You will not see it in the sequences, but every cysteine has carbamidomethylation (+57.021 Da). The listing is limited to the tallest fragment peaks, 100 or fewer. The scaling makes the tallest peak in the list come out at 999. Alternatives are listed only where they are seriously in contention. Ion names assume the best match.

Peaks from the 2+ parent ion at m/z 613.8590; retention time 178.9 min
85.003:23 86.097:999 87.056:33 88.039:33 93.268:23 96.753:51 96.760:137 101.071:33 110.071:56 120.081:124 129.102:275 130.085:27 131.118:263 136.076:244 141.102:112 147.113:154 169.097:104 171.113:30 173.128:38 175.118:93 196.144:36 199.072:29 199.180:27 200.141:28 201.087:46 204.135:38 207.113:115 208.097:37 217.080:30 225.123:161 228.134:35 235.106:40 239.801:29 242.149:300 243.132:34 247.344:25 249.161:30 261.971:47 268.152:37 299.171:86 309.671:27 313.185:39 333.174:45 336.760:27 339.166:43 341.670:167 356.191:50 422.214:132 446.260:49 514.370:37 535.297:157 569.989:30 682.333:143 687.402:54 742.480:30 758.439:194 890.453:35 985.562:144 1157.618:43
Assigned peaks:
* 147.113 = y1
* 333.174 = y3
* 446.260 = y4
* 687.402 = y6
* 758.439 = y7
* 985.562 = y9
* 242.149 = b2
* 356.191 = b3
* 129.102 = y1-18
* 130.085 = y1-17
* 225.123 = b2-17
* 339.166 = b3-17
* 200.141 = int(NL-28)
* 228.134 = int(NL)
* 299.171 = int(NLA)
* 313.185 = int(AIQ)
* 86.097 = immonium L/I
* 87.056 = immonium N
* 88.039 = immonium D
* 101.071 = immonium Q
Top candidate: LQNLAIQIADK, 0.99
Molecular formula: C54H95N15O17
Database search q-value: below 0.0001
Observed mass: 1225.703 Da
Order taken from the database: L1-Q2, I6-Q7, A9-D10
Probable co-eluting peptide: HGNLLM(ox)PAVNINDSVTK (3+), giving b4 422.214, b5 535.297, b6 682.333, y8 890.453, y11 1157.618

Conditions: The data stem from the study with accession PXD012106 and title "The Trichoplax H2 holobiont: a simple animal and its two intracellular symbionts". Organism of origin: Trichoplax sp. H2. Conditions of this sample: material: whole animals. Protein digestion was performed with trypsin. Acquisition: HCD on Q Exactive.